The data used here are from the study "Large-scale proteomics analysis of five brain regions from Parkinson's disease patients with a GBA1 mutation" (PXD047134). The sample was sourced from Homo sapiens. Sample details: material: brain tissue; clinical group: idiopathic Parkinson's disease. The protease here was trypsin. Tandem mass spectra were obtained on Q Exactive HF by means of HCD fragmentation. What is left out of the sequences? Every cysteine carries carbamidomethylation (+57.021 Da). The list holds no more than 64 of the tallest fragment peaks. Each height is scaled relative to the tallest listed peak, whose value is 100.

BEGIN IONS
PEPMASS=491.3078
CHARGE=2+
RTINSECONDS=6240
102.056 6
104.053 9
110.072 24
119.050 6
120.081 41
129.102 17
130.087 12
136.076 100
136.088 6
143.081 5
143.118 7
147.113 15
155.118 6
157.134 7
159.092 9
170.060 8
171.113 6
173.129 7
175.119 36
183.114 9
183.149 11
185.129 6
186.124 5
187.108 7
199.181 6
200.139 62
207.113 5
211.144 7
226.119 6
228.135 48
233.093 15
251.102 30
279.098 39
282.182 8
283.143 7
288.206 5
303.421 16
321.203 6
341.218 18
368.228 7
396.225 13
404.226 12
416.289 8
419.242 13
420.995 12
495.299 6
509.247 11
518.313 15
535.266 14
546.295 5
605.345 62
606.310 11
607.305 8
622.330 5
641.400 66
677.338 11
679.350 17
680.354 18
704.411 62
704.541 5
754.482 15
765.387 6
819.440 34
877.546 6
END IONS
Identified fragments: y1 +K 147.113, y4 +GIV 416.289, y6 +PQ 641.400, y6++ 321.203, y7 +I 754.482, b2 +NL 228.135, b3 +I 341.218, y1-H2O 129.102, y1-NH3 130.087, b6-H2O 605.345, a2 200.139, internal PQG 283.143, internal IPQG 396.225
Suggested sequence: NLIPQGIVK, probability 0.98
Molecular formula: C45H80N12O12; Precursor mass error: -0.8 ppm; Bonds covered: 4 of 8; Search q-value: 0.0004; From protein: Tumor suppressor candidate 2 (TUSC2, O75896); Protein positions: 85-93; Species: Homo sapiens; Measured neutral mass: 980.601 Da
Probably co-isolated: HGGSLGLGLAAMGTAR, 3+, precursor 490.26. Ions: y1 175.119, y4 404.226, b6 509.247, y5 535.266, b7 622.330, y7 677.338, b8 679.350